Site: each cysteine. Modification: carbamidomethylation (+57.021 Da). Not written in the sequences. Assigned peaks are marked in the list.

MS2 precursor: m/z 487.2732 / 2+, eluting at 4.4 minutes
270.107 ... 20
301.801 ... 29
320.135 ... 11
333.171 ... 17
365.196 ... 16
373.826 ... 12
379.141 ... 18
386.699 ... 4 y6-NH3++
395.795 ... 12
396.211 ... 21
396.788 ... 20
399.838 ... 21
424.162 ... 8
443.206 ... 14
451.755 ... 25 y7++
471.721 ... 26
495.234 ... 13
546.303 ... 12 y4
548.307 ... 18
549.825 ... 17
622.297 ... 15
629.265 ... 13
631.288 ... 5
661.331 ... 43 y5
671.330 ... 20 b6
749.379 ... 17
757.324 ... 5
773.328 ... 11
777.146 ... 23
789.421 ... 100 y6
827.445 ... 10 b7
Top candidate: ALKDQDRK
P(correct): 99%
Other possibilities: none found
Calculated mass: 972.5352 Da
Mass error: -3.5 ppm
Share of listed intensity explained: 36%
Observed mass: 972.532 Da

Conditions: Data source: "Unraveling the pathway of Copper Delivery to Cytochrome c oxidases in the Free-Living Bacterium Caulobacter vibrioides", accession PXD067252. Sample: Caulobacter vibrioides NA1000. Sample details: strain: NA1000; material: whole cells. The digesting enzyme was trypsin. MS/MS acquired on timsTOF Pro.